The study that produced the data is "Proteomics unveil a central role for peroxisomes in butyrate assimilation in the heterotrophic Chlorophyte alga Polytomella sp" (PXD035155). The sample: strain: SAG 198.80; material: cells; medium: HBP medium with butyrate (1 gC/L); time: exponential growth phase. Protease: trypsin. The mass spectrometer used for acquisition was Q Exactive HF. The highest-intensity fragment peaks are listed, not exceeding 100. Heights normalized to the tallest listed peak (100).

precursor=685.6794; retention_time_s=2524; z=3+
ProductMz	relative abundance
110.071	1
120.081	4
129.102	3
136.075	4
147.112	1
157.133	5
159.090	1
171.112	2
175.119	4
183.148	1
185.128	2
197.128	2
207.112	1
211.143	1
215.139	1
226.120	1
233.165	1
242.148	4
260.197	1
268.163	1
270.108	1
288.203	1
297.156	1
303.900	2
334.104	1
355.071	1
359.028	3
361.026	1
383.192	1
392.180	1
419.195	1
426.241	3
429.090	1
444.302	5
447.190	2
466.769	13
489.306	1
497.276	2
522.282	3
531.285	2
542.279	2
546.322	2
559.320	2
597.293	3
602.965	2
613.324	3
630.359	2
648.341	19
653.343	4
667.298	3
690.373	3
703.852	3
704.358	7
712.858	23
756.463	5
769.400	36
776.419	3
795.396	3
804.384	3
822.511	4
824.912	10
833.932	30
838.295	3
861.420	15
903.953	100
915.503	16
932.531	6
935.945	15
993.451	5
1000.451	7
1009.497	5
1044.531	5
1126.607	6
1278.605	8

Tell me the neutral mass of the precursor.
First m/z − 1.00728, then × 3: 2054.016 Da.

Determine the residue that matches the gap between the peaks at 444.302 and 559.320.
Subtraction gives 115.018, which matches the residue mass of aspartate (D) (115.027).

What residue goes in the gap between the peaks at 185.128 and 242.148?
With a residue mass of 57.021, glycine (G) matches the gap of 57.020.

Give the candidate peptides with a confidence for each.
  AIGM[Oxidation]ELEAYEPYLDLRR (confidence 99%)

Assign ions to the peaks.
y_1 at 175.119, y_3 at 444.302, y_4 at 559.320, y_7 at 932.531, y_7^2 at 466.769, y_8^2 at 531.285, y_10^2 at 648.341, y_11^2 at 712.858, y_12^2 at 769.400, y_13^2 at 833.932, y_15^2 at 935.945, b_2 at 185.128, b_3 at 242.148, y_7-NH3 at 915.503, y_8-NH3 at 1044.531, y_8-H2O^2 at 522.282, y_11-H2O^2 at 703.852, y_11-NH3^2 at 704.358, y_13-H2O^2 at 824.912, y_15-CH4SO^2 at 903.953, a_2 at 157.133, int. IG at 171.112, int. GM[Oxidation]E at 334.104, int. YLD at 392.180, int. IGM[Oxidation]E at 447.190, Imm-Y at 136.075

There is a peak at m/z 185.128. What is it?
mz=185.128; ion=b_2; description=the first 2 residues (AI), charge 1+

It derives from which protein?
asparagine--tRNA ligase (PPAR00522_LOCUS4072, A0A7S0US18, Polytomella parva), residues 577 to 593 (other genes whose proteins hold it: 1).